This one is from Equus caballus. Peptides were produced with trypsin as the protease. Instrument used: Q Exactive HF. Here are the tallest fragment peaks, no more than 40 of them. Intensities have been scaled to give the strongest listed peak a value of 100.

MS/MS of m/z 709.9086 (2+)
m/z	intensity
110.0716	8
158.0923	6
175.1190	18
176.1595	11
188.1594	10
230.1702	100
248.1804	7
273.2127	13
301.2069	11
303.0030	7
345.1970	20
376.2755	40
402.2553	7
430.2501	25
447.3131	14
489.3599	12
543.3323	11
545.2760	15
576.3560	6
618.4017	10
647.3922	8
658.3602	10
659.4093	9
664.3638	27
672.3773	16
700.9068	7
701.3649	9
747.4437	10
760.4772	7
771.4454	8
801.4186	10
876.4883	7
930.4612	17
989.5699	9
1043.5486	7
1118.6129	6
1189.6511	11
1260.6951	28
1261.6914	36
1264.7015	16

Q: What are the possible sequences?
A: [+229.1629]-AEIEEELK[+229.1629]
Reliability: very strong, 98%

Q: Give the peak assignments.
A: 230.1702: intact tag; 273.2127: a1; 301.2069: b1; 376.2755: y1; 402.2553: a2; 430.2501: b2; 489.3599: y2; 543.3323: b3; 618.4017: y3; 672.3773: b4; 700.9068: parent-H2O^2; 747.4437: y4; 801.4186: b5; 876.4883: y5; 930.4612: b6; 989.5699: y6; 1043.5486: b7; 1118.6129: y7
Apparently also in the isolation window: [+229.1629]-DAELIAEAK[+229.1629] [z=2] - 447.3131: y2; 545.2760: b3; 576.3560: y3; 647.3922: y4; 658.3602: b4; 760.4772: y5; 771.4454: b5